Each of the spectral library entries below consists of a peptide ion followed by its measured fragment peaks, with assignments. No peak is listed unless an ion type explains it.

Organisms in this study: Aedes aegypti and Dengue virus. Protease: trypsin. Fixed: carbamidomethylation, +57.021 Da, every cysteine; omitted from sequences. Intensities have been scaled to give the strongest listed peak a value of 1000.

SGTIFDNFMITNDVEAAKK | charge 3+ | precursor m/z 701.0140
[145.06,103] b2
[147.11,122] y1
[187.14,335] internal-TI-CO
[215.14,84] internal-TI
[228.10,380] b3-H2O
[230.08,196] internal-DN
[234.12,113] internal-NF-CO
[246.11,483] b3
[262.12,99] internal-NF
[263.10,110] internal-FD
[275.21,133] y2
[331.12,86] internal-TND
[341.18,151] b4-H2O
[346.24,94] y3
[377.14,495] internal-FDN
[393.16,94] internal-NFM
[417.28,192] y4
[508.19,109] internal-DNFM
[524.21,155] internal-FDNF
[546.32,218] y5
[645.39,188] y6
[717.32,85] b7-H2O
[760.42,170] y7
[864.39,206] b8-H2O
[874.46,345] y8
[958.48,94] y9-NH3
[975.51,1000] y9
[1071.57,85] y10-NH3
[1088.59,588] y10
[1219.63,398] y11
Certainty: secure

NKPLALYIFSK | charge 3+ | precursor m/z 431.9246
[120.08,483] imm. F
[129.10,603] y1-H2O
[130.09,242] y1-NH3
[136.08,1000] imm. Y
[147.11,605] y1
[183.15,103] internal-PL-CO
[211.14,141] internal-PL
[216.13,118] y2-H2O
[226.12,102] b2-NH3
[234.14,482] y2
[243.14,113] b2
[249.16,365] internal-LY-CO
[277.15,217] internal-LY
[282.18,317] internal-PLA
[381.21,596] y3
[453.28,112] b4
[476.29,110] y4-H2O
[494.30,896] y4
[507.29,187] b5-NH3
[524.32,325] b5
[637.40,122] b6
[657.36,297] y5
Certainty: secure

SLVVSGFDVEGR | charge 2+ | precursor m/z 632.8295
[102.06,67] imm. E
[120.08,166] imm. F
[159.11,32] internal-VS-CO
[171.15,292] internal-VV-CO
[173.13,655] a2
[175.12,153] y1
[185.16,116] internal-LV-CO
[187.11,65] internal-VS
[199.14,114] internal-VV
[201.12,1000] b2
[213.16,56] internal-LV
[232.14,168] y2
[300.19,481] b3
[361.18,42] y3
[399.26,39] b4
[407.16,48] internal-SGFD
[460.25,246] y4
[575.28,125] y5
[722.35,101] y6
[779.37,411] y7
[866.40,974] y8
[965.46,667] y9
[1064.54,203] y10
Certainty: secure

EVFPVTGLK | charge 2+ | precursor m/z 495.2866
[70.07,209] imm. P
[72.08,121] imm. V
[84.04,39] imm. E-H2O
[84.08,74] imm. K-NH3
[86.10,208] imm. L/I
[102.06,60] a1
[120.08,1000] imm. F
[129.10,114] y1-H2O
[130.09,50] y1-NH3
[147.11,105] y1
[169.13,89] internal-PV-CO
[197.13,70] internal-PV
[201.12,438] a2
[211.11,62] b2-H2O
[217.13,35] internal-FP-CO
[229.12,136] b2
[245.13,27] internal-FP
[260.20,19] y2
[298.17,26] internal-PVT
[307.70,202] y6^2
[317.22,71] y3
[355.20,70] internal-PVTG
[381.23,24] y7^2
[418.26,240] y4
[468.28,54] internal-PVTGL
[517.33,102] y5
[596.37,28] y6-H2O
[614.38,546] y6
[761.45,189] y7
Certainty: secure

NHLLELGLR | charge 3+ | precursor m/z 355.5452
[84.04,187] imm. E-H2O
[86.10,1000] imm. L/I
[102.05,217] imm. E
[110.07,47] imm. H
[143.12,87] internal-LG-CO
[158.09,84] y1-NH3
[171.11,47] internal-LG
[175.12,277] y1
[215.14,114] internal-LE-CO
[235.08,104] b2-NH3
[243.13,130] internal-LE
[252.11,457] b2
[271.18,31] y2-NH3
[288.20,69] y2
[328.20,53] y3-NH3
[345.22,636] y3
[347.18,59] b3-H2O
[348.16,72] b3-NH3
[365.19,512] b3
[458.31,250] y4
[461.25,27] b4-NH3
[478.28,161] b4
[569.34,78] y5-H2O
[587.35,27] y5
[607.32,96] b5
Certainty: secure

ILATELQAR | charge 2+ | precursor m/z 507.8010
[74.06,27] imm. T
[84.04,48] imm. E-H2O
[86.10,1000] imm. L/I
[101.07,25] imm. Q
[102.05,30] imm. E
[112.09,19] imm. R-NH3
[155.08,20] internal-AT-H2O
[157.13,26] internal-LA-CO
[158.09,23] y1-NH3
[173.09,26] internal-AT
[175.12,97] y1
[185.13,21] internal-LA
[199.18,498] a2
[227.17,219] b2
[242.15,18] internal-LQ
[246.16,25] y2
[298.21,21] b3
[374.21,33] y3
[385.71,19] y7-H2O^2
[487.30,114] y4
[616.34,90] y5
[717.38,196] y6
[770.41,56] y7-H2O
[771.40,27] y7-NH3
[788.42,634] y7
[901.50,102] y8
Certainty: secure